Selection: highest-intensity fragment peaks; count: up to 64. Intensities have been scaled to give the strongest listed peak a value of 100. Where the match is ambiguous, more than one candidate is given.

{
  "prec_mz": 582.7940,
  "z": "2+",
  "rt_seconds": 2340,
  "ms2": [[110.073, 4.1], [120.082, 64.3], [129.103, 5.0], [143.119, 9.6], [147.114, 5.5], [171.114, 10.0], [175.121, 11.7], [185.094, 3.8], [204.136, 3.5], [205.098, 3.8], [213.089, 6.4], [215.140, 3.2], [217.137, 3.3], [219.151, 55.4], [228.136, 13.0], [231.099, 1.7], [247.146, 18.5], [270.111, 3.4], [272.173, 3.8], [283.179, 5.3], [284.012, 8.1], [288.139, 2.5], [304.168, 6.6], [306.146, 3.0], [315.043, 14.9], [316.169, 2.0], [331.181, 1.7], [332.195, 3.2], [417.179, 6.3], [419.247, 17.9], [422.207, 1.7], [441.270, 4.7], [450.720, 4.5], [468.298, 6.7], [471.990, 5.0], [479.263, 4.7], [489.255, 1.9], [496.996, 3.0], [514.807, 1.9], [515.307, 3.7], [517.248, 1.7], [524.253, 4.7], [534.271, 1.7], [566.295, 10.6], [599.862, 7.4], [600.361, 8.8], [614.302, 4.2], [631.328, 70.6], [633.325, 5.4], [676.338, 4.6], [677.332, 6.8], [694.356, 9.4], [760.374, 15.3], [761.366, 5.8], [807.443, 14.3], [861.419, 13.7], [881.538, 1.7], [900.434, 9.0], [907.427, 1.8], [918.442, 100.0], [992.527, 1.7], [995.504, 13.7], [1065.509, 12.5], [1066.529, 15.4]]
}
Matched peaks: 175.121 y1 +R; 419.247 y3 +MI; 534.271 y4 +D; 631.328 y5 +P; 316.169 y5++; 760.374 y6 +E; 861.419 y7 +T; 918.442 y8 +G; 1065.509 y9 +F; 247.146 b2 +VF; 304.168 b3 +G; 517.248 y4-NH3; 614.302 y5-NH3; 422.207 y7-H2O++; 900.434 y8-H2O; 450.720 y8-H2O++; 524.253 y9-H2O++; 219.151 a2; 185.094 int(PD-CO); 205.098 int(FG); 213.089 int(PD); 231.099 int(TE); 306.146 int(FGT); 120.082 imm F
Proposed peptide: VFGTEPDMIR (prob. 99%)
PTMs: none | Chemical formula: C51H81N13O16S | Monoisotopic mass: 1163.5645 Da | Mass error: +7.7 ppm | Matched intensity: 64% | Measured neutral mass: 1163.573 Da | Residues whose order the peaks leave open: M8-I9

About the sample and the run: The analysed material came from Homo sapiens. MS/MS fragmentation: HCD.